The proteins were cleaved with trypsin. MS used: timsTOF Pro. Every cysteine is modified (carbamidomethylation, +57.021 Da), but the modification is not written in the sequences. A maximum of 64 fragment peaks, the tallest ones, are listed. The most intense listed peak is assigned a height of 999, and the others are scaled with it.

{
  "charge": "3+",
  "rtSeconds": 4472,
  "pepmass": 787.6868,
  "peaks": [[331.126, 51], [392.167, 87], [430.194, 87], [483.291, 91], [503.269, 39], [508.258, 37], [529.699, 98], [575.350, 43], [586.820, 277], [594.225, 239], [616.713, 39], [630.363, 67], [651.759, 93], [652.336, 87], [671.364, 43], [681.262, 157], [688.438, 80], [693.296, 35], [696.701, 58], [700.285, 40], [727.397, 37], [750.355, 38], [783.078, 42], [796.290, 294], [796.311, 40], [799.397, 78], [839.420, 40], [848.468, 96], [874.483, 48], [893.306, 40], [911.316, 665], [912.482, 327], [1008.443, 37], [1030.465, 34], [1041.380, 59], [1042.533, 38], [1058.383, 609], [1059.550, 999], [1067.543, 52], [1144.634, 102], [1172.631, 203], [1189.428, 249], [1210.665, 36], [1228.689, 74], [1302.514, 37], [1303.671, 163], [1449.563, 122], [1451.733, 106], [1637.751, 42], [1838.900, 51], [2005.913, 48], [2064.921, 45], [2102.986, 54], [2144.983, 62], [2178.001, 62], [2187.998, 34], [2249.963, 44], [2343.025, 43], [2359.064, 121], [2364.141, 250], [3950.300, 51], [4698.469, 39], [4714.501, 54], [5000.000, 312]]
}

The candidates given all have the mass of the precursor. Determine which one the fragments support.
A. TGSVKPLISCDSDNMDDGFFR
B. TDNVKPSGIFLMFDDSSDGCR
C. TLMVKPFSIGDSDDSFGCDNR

B. The number of matched b and y ions is 0 for A, 21 for B and 1 for C.

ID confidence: confident, 99%
Peak assignments: 331.126 b3 | 392.167 y3 | 430.194 b4 | 529.699 y9 2+ | 586.820 b11 2+ | 594.225 y5 | 651.759 y11 2+ | 652.336 b12 2+ | 681.262 y6 | 796.290 y7 | 799.397 b8 | 893.306 y8-H2O | 911.316 y8 | 912.482 b9 | 1042.533 b10-NH3 | 1058.383 y9 | 1059.550 b10 | 1144.634 a11 | 1172.631 b11 | 1189.428 y10 | 1302.514 y11 | 1303.671 b12 | 1449.563 y12 | 2144.983 y19